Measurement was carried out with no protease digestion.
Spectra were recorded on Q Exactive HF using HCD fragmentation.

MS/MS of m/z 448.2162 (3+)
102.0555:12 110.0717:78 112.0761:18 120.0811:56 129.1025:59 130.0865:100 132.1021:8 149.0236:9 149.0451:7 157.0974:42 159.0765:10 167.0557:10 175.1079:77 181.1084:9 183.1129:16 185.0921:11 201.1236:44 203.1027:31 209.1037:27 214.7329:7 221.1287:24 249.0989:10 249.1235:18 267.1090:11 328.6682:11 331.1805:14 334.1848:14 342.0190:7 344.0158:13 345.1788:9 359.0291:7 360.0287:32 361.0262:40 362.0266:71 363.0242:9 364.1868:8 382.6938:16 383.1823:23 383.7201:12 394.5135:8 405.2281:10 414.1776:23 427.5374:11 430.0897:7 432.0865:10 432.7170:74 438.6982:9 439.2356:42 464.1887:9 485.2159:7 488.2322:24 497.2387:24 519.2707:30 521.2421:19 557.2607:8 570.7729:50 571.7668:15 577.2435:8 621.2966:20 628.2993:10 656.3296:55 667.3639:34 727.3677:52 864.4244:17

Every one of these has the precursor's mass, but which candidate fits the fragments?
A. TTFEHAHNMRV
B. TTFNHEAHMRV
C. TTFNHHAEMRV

A = TTFEHAHNMRV. For the b and y ions, the match counts are 12 for A, 5 for B and 5 for C.

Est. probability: 0.99
Peak assignments:
102.0555	immonium E
110.0717	immonium H
120.0811	immonium F
175.1079	a2
181.1084	int. HA-CO
185.0921	b2-H2O
203.1027	b2
209.1037	int. HA
221.1287	int. TF-CO
249.0989	int. EH-H2O
249.1235	int. TF
267.1090	int. EH
328.6682	y5^2
364.1868	y6^2
405.2281	y3
414.1776	int. FEH
432.7170	y7^2
485.2159	int. FEHA
488.2322	y8-H2O^2
497.2387	y8^2
519.2707	y4
570.7729	y9^2
621.2966	y10^2
656.3296	y5
727.3677	y6
864.4244	y7